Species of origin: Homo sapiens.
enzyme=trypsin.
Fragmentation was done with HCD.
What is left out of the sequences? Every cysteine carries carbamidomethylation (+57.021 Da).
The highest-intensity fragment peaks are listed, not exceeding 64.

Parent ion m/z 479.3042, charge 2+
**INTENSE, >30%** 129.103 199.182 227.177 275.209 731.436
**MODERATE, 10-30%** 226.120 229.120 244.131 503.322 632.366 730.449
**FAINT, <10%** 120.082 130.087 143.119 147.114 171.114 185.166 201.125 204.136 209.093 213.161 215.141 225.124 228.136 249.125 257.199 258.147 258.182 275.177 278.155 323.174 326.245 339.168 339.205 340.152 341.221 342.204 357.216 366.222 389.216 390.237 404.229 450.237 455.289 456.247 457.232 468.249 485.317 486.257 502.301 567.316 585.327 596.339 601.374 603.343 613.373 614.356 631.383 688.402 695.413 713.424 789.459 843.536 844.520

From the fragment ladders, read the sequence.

From precursor m/z 479.3042 and charge 2+, the neutral mass comes to 956.594 Da.

y series, reading in from the C-terminus, initial value water plus a proton (19.018):
y1 147.114: +128.096 = K
y2 275.209: +128.095 = K
y3 390.237: +115.028 = D
y4 503.322: +113.085 = L/I
y5 632.366: +129.044 = maybe E
y6 731.436: +99.070 = V
y7 844.520: +113.084 = L/I
From the last y ion to the intact peptide (MH+): 113.08 = L/I

For the b series, read from the N-terminus and start from a proton (1.007):
b2 227.177: +226.170 = maybe L/I + L/I
b3 326.245: +99.068 = V
b4 455.289: +129.044 = maybe E

What the steps support is LLV{129.044}LDKK; they leave the rest open. Read L as L or I.

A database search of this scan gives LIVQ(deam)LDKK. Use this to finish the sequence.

Q(deam) accounts for the 129.044 gap (calc. 129.043).
Total: 956.591 Da calculated, 956.594 Da from the precursor.

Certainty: 0.99
Peak annotations: 199.18 is a2; 731.44 is y6; 275.21 is y2; 129.10 is y1-H2O; 227.18 is b2; 503.32 is y4; 229.12 is internal VQ(deam); 632.37 is y5; 244.13 is internal DK; 614.36 is y5-H2O; 147.11 is y1; 390.24 is y3; 457.23 is internal VQ(deam)LD; 257.20 is y2-H2O; 201.13 is internal VQ(deam)-CO; 844.52 is y7; 357.22 is y6-H2O^2; 342.20 is internal IVQ(deam); 130.09 is y1-NH3; 713.42 is y6-H2O; 185.17 is internal IV-CO; 213.16 is internal IV; 486.26 is internal Q(deam)LDK; 366.22 is y6^2; 258.18 is y2-NH3; 326.25 is b3; 455.29 is b4